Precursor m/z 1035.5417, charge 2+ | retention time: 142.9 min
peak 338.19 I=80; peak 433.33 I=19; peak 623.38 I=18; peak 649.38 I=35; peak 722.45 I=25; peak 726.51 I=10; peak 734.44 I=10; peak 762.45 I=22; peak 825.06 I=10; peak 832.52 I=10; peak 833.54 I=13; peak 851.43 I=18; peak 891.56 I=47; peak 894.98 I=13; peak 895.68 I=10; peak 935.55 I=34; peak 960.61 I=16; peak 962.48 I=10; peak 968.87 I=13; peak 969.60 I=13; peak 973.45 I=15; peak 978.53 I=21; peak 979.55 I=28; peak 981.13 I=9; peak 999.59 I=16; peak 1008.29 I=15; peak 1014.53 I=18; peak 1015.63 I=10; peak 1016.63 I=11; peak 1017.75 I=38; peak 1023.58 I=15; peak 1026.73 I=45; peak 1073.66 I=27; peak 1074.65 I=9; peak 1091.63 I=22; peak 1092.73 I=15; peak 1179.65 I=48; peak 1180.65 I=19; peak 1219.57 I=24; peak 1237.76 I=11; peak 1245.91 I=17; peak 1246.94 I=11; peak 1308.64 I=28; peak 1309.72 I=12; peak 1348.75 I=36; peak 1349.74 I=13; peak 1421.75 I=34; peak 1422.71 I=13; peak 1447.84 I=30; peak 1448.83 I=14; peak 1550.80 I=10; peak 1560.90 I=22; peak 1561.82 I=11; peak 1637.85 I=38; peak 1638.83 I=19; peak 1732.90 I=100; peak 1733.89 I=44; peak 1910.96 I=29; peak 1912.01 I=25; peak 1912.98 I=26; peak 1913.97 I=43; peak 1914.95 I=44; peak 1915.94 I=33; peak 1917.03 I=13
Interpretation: [TMTpro]-QSELESIQEVLGDYR
Confidence: 99%
Mods: a TMTpro tag on the N-terminus
Chemical formula: C83[13C]7H145N21[15N]2O32
Calculated mass: 2069.0602 Da
Share of listed intensity explained: 64%
Protein match: Microtubule-actin cross-linking factor 1, isoforms 1/2/3/4/5 (MACF1, Q9UPN3)
Residues: 1267-1281
Organism: Homo sapiens
Residues the ladder does not order: G12-D13, Y14-R15
Peak annotations:
peak 338.19 I=80 = y2; peak 433.33 I=19 = b1; peak 623.38 I=18 = y5; peak 649.38 I=35 = b3; peak 722.45 I=25 = y6; peak 726.51 I=10 = ?; peak 734.44 I=10 = a4; peak 762.45 I=22 = b4; peak 825.06 I=10 = ?; peak 832.52 I=10 = ?; peak 833.54 I=13 = y7-H2O; peak 851.43 I=18 = y7; peak 891.56 I=47 = b5; peak 894.98 I=13 = ?; peak 895.68 I=10 = ?; peak 935.55 I=34 = ?; peak 960.61 I=16 = b6-H2O; peak 962.48 I=10 = y8-NH3; peak 968.87 I=13 = ?; peak 969.60 I=13 = ?; peak 973.45 I=15 = ?; peak 978.53 I=21 = b6; peak 979.55 I=28 = y8; peak 981.13 I=9 = ?; peak 999.59 I=16 = ?; peak 1008.29 I=15 = ?; peak 1014.53 I=18 = ?; peak 1015.63 I=10 = ?; peak 1016.63 I=11 = ?; peak 1017.75 I=38 = ?; peak 1023.58 I=15 = ?; peak 1026.73 I=45 = precursor-H2O 2+; peak 1073.66 I=27 = b7-H2O; peak 1074.65 I=9 = ?; peak 1091.63 I=22 = b7; peak 1092.73 I=15 = ?; peak 1179.65 I=48 = y10; peak 1180.65 I=19 = y10 13C; peak 1219.57 I=24 = b8; peak 1237.76 I=11 = ?; peak 1245.91 I=17 = ?; peak 1246.94 I=11 = ?; peak 1308.64 I=28 = y11; peak 1309.72 I=12 = y11 13C; peak 1348.75 I=36 = b9; peak 1349.74 I=13 = b9 13C; peak 1421.75 I=34 = y12; peak 1422.71 I=13 = y12 13C; peak 1447.84 I=30 = b10; peak 1448.83 I=14 = b10 13C; peak 1550.80 I=10 = y13; peak 1560.90 I=22 = b11; peak 1561.82 I=11 = b11 13C; peak 1637.85 I=38 = y14; peak 1638.83 I=19 = y14 13C; peak 1732.90 I=100 = b13; peak 1733.89 I=44 = b13 13C; peak 1910.96 I=29 = ?; peak 1912.01 I=25 = ?; peak 1912.98 I=26 = ?; peak 1913.97 I=43 = ?; peak 1914.95 I=44 = ?; peak 1915.94 I=33 = ?; peak 1917.03 I=13 = ?

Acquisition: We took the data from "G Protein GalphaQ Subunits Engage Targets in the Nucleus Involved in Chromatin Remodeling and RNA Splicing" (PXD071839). Sample: Homo sapiens. Sample conditions: strain: HEK293A; material: cells; extract: streptavidin pulldown of biotinylated proteins; multiplexed conditions: Galphaq(Q209L)-TurboID, Galphaq(wild type)-TurboID, TurboID-CaaX control. Peptides were produced with trypsin as the protease. Fragmentation by CID; spectra measured on Orbitrap Fusion. Expect fragment mass errors of up to 0.5 m/z.